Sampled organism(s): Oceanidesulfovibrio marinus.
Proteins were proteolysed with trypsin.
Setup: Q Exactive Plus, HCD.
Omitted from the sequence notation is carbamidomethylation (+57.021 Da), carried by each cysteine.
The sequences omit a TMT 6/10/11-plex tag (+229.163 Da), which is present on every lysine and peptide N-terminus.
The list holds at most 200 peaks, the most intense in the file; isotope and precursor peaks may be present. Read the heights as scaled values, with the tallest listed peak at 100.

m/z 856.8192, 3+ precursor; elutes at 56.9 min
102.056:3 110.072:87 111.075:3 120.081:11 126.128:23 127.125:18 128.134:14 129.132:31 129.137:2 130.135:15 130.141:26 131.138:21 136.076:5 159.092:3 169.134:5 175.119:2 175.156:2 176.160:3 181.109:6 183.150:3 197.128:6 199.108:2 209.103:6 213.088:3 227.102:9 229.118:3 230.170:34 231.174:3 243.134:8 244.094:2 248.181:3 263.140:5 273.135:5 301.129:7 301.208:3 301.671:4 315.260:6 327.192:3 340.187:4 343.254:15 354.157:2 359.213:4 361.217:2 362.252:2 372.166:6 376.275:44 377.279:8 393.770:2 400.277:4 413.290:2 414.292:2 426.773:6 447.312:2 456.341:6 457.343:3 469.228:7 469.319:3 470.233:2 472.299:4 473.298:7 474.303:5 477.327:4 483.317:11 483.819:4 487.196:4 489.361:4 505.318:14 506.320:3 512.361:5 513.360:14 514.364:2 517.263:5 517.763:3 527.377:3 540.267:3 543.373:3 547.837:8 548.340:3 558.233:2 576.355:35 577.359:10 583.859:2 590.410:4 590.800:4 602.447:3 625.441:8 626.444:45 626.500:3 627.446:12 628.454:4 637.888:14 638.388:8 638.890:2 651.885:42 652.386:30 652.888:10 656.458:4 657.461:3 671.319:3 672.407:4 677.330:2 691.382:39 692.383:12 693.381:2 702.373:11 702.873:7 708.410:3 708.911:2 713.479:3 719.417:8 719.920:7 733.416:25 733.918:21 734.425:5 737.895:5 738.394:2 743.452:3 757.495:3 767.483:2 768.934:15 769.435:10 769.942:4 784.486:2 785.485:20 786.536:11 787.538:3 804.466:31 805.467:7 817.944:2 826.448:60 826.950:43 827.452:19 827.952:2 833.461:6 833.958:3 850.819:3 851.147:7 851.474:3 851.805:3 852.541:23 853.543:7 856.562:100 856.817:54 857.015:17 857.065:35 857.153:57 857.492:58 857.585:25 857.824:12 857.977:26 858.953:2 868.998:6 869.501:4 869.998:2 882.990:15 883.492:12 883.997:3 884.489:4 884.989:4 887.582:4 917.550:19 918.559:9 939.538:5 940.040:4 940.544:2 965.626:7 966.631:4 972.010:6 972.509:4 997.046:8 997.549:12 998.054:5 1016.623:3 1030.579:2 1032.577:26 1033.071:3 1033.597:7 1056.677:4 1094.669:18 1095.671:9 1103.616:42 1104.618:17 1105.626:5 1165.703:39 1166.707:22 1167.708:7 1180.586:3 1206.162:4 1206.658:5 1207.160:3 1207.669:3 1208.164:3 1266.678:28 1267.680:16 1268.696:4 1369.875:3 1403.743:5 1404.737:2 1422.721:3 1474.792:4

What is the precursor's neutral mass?
(m/z − 1.00728) × 3 = 2567.436 Da.

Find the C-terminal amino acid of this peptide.
K, that is, lysine.

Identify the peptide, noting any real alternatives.
LGLLPEIEAHYADLLDAEK (confident)

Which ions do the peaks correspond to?
376.275 -> y1, 505.318 -> y2, 576.355 -> y3, 691.382 -> y4, 804.466 -> y5, 917.550 -> y6, 1032.577 -> y7, 1103.616 -> y8, 1266.678 -> y9, 1403.743 -> y10, 702.373 -> y10++, 737.895 -> y11++, 858.953 -> y13++, 972.010 -> y15++, 343.254 -> b1, 400.277 -> b2, 513.360 -> b3, 626.444 -> b4, 852.541 -> b6, 965.626 -> b7, 1094.669 -> b8, 1165.703 -> b9, 651.885 -> b10++, 733.416 -> b11++, 768.934 -> b12++, 826.448 -> b13++, 882.990 -> b14++, 939.538 -> b15++, 997.046 -> b16++, 315.260 -> a1, 850.819 -> p-H2O+++, 851.147 -> p-NH3+++, 856.817 -> p+++, 181.109 -> internal AH-CO, 199.108 -> internal PE-CO, 209.103 -> internal AH, 227.102 -> internal PE, 229.118 -> internal DL, 243.134 -> internal EI, 273.135 -> internal HY-CO, 301.129 -> internal HY, 340.187 -> internal LPE, 372.166 -> internal AHY, 469.228 -> internal PEIE, 487.196 -> internal HYAD, 540.267 -> internal PEIEA, 677.330 -> internal PEIEAH, 102.056 -> Imm-E, 110.072 -> Imm-H, 136.076 -> Imm-Y, 230.170 -> cleaved tag, 126.128 -> tag reporter, 127.125 -> tag reporter, 128.134 -> tag reporter, 129.132 -> tag reporter, 129.137 -> tag reporter, 130.135 -> tag reporter, 130.141 -> tag reporter, 131.138 -> tag reporter, 111.075 -> Imm-H iso1, 231.174 -> cleaved tag iso1, 377.279 -> y1 iso1, 470.233 -> internal PEIE iso1, 506.320 -> y2 iso1, 514.364 -> b3 iso1, 577.359 -> y3 iso1, 627.446 -> b4 iso1, 628.454 -> b4 iso2, 652.386 -> b10++ iso1, 652.888 -> b10++ iso2, 692.383 -> y4 iso1, 693.381 -> y4 iso2, 702.873 -> y10++ iso1, 733.918 -> b11++ iso1, 734.425 -> b11++ iso2, 738.394 -> y11++ iso1, 769.435 -> b12++ iso1, 769.942 -> b12++ iso2, 805.467 -> y5 iso1, 826.950 -> b13++ iso1, 827.452 -> b13++ iso2, 827.952 -> b13++ iso3, 851.474 -> p-NH3+++ iso1, 851.805 -> p-NH3+++ iso2, 853.543 -> b6 iso1, 857.153 -> p+++ iso1, 857.492 -> p+++ iso2, 857.824 -> p+++ iso3, 883.492 -> b14++ iso1, 883.997 -> b14++ iso2, 918.559 -> y6 iso1, 940.040 -> b15++ iso1, 940.544 -> b15++ iso2, 966.631 -> b7 iso1, 972.509 -> y15++ iso1, 997.549 -> b16++ iso1, 998.054 -> b16++ iso2, 1095.671 -> b8 iso1, 1104.618 -> y8 iso1, 1105.626 -> y8 iso2, 1166.707 -> b9 iso1, 1167.708 -> b9 iso2, 1267.680 -> y9 iso1, 1404.737 -> y10 iso1

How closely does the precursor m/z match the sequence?
Theory gives m/z 856.8157; the error is then +4.1 ppm.

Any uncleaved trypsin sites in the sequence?
No missed cleavages.

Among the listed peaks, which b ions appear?
b1, b2, b3, b4, b6, b7, b8, b9, b10, b11, b12, b13, b14, b15 and b16.